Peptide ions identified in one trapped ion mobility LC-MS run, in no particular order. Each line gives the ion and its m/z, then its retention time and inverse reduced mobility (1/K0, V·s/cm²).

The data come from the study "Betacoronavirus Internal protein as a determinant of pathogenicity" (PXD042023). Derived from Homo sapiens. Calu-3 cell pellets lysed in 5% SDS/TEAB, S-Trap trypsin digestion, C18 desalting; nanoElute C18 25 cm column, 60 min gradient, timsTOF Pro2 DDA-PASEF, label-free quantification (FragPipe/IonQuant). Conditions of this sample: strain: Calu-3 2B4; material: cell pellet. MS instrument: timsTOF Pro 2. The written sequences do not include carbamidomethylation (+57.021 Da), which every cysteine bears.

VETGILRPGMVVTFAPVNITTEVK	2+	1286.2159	48.6	1.378
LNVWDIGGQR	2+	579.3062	38.2	0.881
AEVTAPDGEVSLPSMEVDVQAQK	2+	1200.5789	42.2	1.260
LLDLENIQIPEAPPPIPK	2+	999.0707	50.6	1.183
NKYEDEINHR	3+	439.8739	11.5	0.735
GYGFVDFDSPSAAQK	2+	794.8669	38.5	1.042
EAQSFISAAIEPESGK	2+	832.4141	38.2	1.150
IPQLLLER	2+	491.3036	37.6	0.835
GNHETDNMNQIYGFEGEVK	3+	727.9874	34.1	0.880
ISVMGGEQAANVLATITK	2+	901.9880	47.1	1.244
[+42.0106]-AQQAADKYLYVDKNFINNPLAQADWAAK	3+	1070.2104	48.6	1.112
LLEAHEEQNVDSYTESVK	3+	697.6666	28.4	0.891
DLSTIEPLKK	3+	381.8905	27.3	0.725
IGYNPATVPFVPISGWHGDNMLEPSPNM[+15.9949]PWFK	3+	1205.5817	52.5	1.152
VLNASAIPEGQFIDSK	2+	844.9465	39.3	1.120
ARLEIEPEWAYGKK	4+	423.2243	30.3	0.750
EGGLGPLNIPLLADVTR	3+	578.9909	53.9	0.853
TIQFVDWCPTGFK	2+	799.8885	46.2	1.039
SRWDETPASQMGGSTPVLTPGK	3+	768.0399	34.7	0.909
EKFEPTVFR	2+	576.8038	26.0	0.880
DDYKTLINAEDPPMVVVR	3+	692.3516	42.8	0.965
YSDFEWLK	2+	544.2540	40.1	0.891
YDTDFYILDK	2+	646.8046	41.3	0.962
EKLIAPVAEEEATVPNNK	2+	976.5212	29.8	1.153
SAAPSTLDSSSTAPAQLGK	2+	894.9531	26.7	1.091
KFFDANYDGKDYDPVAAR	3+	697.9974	32.6	0.931
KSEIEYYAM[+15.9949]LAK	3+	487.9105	30.6	0.772
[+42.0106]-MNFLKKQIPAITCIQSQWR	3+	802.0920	41.6	1.047
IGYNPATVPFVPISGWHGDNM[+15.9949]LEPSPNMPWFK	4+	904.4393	52.7	1.065
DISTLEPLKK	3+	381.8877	27.3	0.732
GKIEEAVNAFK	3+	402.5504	26.6	0.743
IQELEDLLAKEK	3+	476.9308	36.6	0.784
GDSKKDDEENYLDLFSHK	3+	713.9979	32.8	0.936
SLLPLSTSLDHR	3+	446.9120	36.6	0.788
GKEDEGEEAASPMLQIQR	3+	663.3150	28.8	0.956
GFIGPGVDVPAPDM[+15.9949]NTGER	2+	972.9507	38.6	1.135
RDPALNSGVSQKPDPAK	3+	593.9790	13.9	0.875
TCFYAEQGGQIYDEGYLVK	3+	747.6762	41.2	0.985
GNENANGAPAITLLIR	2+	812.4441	43.7	1.067
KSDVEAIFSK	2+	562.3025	24.5	0.897
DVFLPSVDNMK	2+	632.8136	41.1	0.940
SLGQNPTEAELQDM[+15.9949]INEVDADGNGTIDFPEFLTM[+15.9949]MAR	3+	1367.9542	55.3	1.206
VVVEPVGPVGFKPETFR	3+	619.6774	39.7	0.904
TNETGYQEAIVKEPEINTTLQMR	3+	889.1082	39.0	0.979
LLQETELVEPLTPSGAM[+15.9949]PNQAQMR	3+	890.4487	42.4	1.013
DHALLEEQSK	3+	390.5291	14.1	0.705
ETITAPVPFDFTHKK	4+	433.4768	36.3	0.739
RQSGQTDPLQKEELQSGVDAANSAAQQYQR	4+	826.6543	32.3	1.055